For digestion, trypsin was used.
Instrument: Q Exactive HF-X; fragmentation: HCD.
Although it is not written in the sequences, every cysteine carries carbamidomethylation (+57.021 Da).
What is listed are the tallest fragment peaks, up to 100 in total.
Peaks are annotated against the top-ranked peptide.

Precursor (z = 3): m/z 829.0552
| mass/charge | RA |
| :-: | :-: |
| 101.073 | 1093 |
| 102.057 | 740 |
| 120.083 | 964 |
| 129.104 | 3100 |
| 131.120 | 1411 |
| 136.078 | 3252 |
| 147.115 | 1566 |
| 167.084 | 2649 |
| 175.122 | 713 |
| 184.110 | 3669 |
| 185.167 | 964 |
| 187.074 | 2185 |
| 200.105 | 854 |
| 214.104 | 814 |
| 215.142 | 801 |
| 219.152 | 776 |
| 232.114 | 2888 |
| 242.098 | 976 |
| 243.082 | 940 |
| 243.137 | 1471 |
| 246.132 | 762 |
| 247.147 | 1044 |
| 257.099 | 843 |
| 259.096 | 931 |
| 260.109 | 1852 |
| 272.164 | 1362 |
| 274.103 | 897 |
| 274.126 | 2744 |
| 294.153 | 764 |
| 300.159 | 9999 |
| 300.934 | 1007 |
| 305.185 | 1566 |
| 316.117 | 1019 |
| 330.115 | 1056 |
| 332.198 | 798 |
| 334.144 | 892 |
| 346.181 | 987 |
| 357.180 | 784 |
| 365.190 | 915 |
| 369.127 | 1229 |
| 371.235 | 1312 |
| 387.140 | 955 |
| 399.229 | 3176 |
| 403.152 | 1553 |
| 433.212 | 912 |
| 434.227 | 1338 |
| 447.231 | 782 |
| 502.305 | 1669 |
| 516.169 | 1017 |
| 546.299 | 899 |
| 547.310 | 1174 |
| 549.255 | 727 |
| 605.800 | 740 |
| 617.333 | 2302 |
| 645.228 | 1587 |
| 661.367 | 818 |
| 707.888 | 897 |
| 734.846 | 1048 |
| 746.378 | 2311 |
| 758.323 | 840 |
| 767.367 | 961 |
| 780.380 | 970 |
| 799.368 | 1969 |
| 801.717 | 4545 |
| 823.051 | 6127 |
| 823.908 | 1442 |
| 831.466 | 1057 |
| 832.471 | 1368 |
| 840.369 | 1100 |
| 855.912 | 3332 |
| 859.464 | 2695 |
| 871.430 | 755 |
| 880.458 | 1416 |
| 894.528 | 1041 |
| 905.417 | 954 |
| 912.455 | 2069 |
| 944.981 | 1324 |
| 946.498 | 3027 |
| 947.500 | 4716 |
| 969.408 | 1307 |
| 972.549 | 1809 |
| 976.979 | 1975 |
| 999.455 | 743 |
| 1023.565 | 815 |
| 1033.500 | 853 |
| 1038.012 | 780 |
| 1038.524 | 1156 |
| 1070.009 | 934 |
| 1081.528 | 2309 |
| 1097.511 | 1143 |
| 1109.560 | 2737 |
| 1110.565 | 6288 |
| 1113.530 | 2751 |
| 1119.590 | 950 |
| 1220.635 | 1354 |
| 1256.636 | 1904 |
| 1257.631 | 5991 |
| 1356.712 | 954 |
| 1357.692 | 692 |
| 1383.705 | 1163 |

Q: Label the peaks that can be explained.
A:
a1 101.073
E immonium 102.057
y1-H2O 129.104
y1 147.115
a2 232.114
b2-H2O 242.098
b2-NH3 243.082
b2 260.109
y2 294.153
internal GEE 316.117
b3-NH3 330.115
y3 365.190
internal EIK 371.235
b4-NH3 387.140
internal SGEE 403.152
y9++ 549.255
y10++ 605.800
b6-NH3 645.228
y12++ 734.846
y13-CH4SO++ 767.367
y13++ 799.368
p-H2O+++ 823.051
y14-CH4SO++ 823.908
y7 840.369
y14++ 855.912
y15-CH4SO++ 880.458
y8-CH4SO 905.417
y15++ 912.455
y16-CH4SO++ 944.981
y8 969.408
y16++ 976.979
b9-H2O 999.455
y18-CH4SO++ 1038.012
y18++ 1070.009
y19-CH4SO++ 1081.528
y9 1097.511
y19++ 1113.530

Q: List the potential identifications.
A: QMSGEEILEEEIKEAQEM[Oxidation]AM[Oxidation]K 0.99

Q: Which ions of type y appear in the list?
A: y1, y2, y3, y7, y8, y9, y10, y12, y13, y14, y15, y16, y18 and y19.

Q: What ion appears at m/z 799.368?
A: m/z: 799.368 | Ion: y13++ | Description: the last 13 residues (EEEIKEAQEMAMK), charge 2+

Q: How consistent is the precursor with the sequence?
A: The computed m/z is 829.0429; the error is therefore +14.8 ppm.